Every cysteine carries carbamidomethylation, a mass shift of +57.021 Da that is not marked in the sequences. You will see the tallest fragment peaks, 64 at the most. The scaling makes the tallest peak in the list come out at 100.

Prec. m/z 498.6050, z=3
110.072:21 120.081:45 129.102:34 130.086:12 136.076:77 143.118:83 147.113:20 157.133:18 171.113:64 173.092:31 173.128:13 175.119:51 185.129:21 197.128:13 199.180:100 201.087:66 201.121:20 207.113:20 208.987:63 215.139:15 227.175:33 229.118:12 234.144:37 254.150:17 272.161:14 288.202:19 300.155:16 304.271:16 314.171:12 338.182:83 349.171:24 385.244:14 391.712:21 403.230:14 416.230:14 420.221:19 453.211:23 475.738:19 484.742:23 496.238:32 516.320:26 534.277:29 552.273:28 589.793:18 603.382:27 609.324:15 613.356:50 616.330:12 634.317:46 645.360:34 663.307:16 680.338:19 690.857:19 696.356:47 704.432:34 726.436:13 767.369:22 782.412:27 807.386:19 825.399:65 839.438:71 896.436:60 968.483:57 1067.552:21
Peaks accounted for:
110.072 → Imm-H
175.119 → y1
199.180 → a2
227.175 → b2
300.155 → internal AEV
314.171 → y5-H2O^2
391.712 → y6^2
403.230 → y3
420.221 → y7^2
475.738 → y8-H2O^2
484.742 → y8^2
516.320 → y4
534.277 → y9^2
589.793 → y10-H2O^2
634.317 → y11^2
645.360 → y5
690.857 → y12^2
782.412 → y6
839.438 → y7
968.483 → y8
1067.552 → y9
Peptide call: ILAEVEGHEIVER - confident, 99%
Bond coverage: 10 of 12 | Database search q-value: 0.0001 | Source protein: RuvB-like helicase (TGGT1_219590, S7V1Q8) | Location: 451-463 | Taxon: Toxoplasma gondii | Precursor neutral mass: 1492.793 Da

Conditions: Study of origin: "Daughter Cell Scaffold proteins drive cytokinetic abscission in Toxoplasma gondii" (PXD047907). Sample from Toxoplasma gondii GT1. Proteolysis was carried out with trypsin. The mass spectrometer was Q Exactive.